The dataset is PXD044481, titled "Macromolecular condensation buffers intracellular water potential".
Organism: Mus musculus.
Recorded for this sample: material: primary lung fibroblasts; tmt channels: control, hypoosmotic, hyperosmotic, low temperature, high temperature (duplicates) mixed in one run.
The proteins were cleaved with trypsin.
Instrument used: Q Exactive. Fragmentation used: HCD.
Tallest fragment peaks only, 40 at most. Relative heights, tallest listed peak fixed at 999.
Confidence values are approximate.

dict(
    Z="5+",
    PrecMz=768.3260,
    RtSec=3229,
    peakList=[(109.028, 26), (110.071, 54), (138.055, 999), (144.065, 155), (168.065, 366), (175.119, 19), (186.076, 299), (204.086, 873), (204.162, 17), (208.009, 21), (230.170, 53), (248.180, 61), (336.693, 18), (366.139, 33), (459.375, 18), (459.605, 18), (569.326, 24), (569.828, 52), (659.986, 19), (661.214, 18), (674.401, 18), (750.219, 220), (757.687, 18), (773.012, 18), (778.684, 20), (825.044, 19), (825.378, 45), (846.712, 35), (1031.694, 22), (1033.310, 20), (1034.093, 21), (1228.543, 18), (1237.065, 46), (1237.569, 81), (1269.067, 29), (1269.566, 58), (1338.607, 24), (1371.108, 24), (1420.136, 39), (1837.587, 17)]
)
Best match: none found
Observed mass: 3836.594 Da